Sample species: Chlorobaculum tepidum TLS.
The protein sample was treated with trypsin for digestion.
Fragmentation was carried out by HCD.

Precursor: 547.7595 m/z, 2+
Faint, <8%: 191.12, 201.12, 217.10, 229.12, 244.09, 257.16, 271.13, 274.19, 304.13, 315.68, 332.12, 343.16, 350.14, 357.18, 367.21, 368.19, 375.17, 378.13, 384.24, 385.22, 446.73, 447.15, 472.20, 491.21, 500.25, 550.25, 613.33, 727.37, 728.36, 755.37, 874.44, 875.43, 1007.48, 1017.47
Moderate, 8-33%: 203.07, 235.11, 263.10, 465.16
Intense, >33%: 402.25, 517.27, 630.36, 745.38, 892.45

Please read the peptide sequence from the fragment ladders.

The precursor ion at m/z 547.7595 carries charge 2+, so its neutral mass is 1093.504 Da.

Reading from the C-terminal end, the y series starts at water plus a proton (19.018):
y2 274.19: +255.17 = a gap, perhaps R + V
y3 402.25: +128.06 = Q
y4 517.27: +115.02 = D
y5 630.36: +113.09 = L/I
y6 745.38: +115.02 = D
y7 892.45: +147.07 = F
y8 1007.48: +115.03 = D
Subtracting the last y ion from MH+: 87.03 = S

Take a proton (1.007) as the start and read the b series from the N-terminus:
b2 203.07: +202.06 = a gap, perhaps A + M, or C + V, or D + S
b3 350.14: +147.07 = F
b4 465.16: +115.02 = D

Putting the steps together: SDFDLDQ[gap 255.17]. This is not a full sequence. L = Leu or Ile.

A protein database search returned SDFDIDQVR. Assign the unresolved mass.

VR accounts for the 255.17 gap (calc. 255.170).
Whole peptide: calculated 1093.504 Da, measured 1093.504.

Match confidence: 99%
Fragment annotation:
int(DI-CO): 201.12
b2: 203.07
int(DI): 229.12
int(DF-CO): 235.11
int(DQ): 244.09
y2-NH3: 257.16
int(DF): 263.10
y2: 274.19
y5^2: 315.68
b3-H2O: 332.12
int(DQV): 343.16
b3: 350.14
int(IDQ): 357.18
int(DFD): 378.13
y3-H2O: 384.24
y3-NH3: 385.22
y3: 402.25
y7^2: 446.73
b4-H2O: 447.15
b4: 465.16
int(DIDQ): 472.20
int(DFDI): 491.21
y4-NH3: 500.25
y4: 517.27
y5-NH3: 613.33
y5: 630.36
y6-H2O: 727.37
y6-NH3: 728.36
y6: 745.38
y7-H2O: 874.44
y7-NH3: 875.43
y7: 892.45
y8: 1007.48